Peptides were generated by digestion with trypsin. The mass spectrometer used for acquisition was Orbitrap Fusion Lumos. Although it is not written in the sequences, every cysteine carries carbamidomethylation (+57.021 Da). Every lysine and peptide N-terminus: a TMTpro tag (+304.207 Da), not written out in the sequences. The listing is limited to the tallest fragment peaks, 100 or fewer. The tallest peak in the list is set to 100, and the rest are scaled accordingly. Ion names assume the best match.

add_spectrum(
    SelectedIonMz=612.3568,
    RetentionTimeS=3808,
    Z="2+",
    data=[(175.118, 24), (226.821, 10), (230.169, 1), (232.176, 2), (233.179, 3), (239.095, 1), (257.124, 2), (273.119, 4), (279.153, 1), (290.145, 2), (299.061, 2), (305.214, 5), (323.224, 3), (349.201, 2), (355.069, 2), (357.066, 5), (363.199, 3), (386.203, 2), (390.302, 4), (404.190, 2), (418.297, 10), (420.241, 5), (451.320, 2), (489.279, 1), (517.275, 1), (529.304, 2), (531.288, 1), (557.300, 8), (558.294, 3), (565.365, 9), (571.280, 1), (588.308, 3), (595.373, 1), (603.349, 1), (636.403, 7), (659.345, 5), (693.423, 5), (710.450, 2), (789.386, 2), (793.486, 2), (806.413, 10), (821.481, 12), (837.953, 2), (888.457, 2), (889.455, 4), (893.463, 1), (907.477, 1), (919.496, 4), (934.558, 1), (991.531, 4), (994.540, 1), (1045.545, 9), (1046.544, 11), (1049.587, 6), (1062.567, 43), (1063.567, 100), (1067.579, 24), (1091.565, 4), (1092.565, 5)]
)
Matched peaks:
175.118 y1 +R
290.145 y2 +D
531.288 y4 +QI
588.308 y5 +G
659.345 y6 +A
806.413 y7 +F
418.297 b1 +L
565.365 b2 +F
636.403 b3 +A
693.423 b4 +G
821.481 b5 +Q
934.558 b6 +I
1049.587 b7 +D
273.119 y2-NH3
386.203 y3-NH3
571.280 y5-NH3
789.386 y7-NH3
390.302 a1
793.486 a5
603.349 p-H2O²⁺
257.124 int(AGQ)
404.190 int(FAGQ)
305.214 tag ion
Best hit: LFAGQIDR
P(correct): 99%
Next best: none
Monoisotopic mass: 1222.6995 Da
Precursor mass error: -0.3 ppm
Intensity explained: 31%
Bonds covered: 7 of 7
Observed mass: 1222.699 Da
Residues the ladder does not order: none